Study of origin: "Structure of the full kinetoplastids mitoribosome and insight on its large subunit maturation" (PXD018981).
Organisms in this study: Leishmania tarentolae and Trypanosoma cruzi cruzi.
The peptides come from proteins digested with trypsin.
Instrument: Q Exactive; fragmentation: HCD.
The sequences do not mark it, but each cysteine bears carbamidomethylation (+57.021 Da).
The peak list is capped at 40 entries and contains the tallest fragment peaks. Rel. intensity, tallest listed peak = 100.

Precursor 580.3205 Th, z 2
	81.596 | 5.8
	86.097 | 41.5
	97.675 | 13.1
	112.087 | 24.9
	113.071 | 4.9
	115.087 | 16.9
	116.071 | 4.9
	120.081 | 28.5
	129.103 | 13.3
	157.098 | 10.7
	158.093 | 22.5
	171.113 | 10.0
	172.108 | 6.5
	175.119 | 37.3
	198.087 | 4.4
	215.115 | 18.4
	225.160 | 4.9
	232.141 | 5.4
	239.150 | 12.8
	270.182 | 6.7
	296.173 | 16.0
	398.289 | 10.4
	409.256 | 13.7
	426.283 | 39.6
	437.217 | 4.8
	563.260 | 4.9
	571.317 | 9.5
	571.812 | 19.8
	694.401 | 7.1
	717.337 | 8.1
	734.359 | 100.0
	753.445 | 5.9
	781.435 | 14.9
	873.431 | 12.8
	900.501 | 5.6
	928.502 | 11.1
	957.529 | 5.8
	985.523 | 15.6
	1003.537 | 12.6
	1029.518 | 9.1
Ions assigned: y1 +R at 175.119; y2 +G at 232.141; y7 at 734.359; b2 +LG at 171.113; b3 +V at 270.182; b4 +R at 426.283; b7 +PGN at 694.401; b8 +S at 781.435; b9 +F at 928.502; b10 +G at 985.523; y1-NH3 at 158.093; y2-NH3 at 215.115; y5-NH3 at 563.260; y7-NH3 at 717.337; y8-NH3 at 873.431; y8-NH3 2+ at 437.217; y10-NH3 at 1029.518; b4-NH3 at 409.256; a4 at 398.289; a9 at 900.501; a10 at 957.529; parent-H2O 2+ at 571.317; parent-NH3 2+ at 571.812; int(GV-CO) at 129.103; int(GV) at 157.098; immonium L/I at 86.097; immonium R-NH3 at 112.087; immonium F at 120.081
Best match: LGVRPGNSFGR - secure
Mods: none
Calculated mass: 1158.6258 Da
Cleavages seen: 7 of 10
Protein: Uncharacterized protein (LtaPh_0801200, A0A640KAH6)
Location: 250-260
Species: Leishmania tarentolae
Precursor neutral mass: 1158.626 Da